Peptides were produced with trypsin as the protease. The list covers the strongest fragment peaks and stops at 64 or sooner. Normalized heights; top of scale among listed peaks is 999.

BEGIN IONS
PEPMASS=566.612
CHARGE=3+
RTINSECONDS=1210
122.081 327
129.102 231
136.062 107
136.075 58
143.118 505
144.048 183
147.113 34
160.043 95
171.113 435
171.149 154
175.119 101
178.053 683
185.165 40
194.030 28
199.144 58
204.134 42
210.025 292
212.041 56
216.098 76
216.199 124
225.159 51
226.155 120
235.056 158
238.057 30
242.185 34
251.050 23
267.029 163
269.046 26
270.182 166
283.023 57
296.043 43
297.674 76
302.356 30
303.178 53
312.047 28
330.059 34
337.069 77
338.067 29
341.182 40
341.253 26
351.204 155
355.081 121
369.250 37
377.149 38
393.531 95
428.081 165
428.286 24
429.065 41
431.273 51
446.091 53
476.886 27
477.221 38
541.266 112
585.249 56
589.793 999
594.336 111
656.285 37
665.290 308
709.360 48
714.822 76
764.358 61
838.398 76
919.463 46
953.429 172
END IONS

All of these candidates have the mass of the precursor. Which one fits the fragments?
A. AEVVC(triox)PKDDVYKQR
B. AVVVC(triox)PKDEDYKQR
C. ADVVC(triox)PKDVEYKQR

B: AVVVC(triox)PKDEDYKQR.

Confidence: high
Peak annotations:
m/z 175.12: y1
m/z 303.18: y2
m/z 431.27: y3
m/z 594.34: y4
m/z 297.67: y4^2
m/z 709.36: y5
m/z 838.40: y6
m/z 953.43: y7
m/z 477.22: y7^2
m/z 541.27: y8^2
m/z 589.79: y9^2
m/z 665.29: y10^2
m/z 714.82: y11^2
m/z 476.89: y11^3
m/z 764.36: y12^2
m/z 171.11: b2
m/z 270.18: b3
m/z 369.25: b4
m/z 656.29: y10-H2O^2
m/z 143.12: a2
m/z 242.19: a3
m/z 341.25: a4
m/z 171.15: internal-VV-CO
m/z 199.14: internal-VV
m/z 226.16: internal-PK
m/z 341.18: internal-PKD
m/z 377.15: internal-C(triox)PK
m/z 585.25: internal-PKDED
m/z 136.08: imm(Y)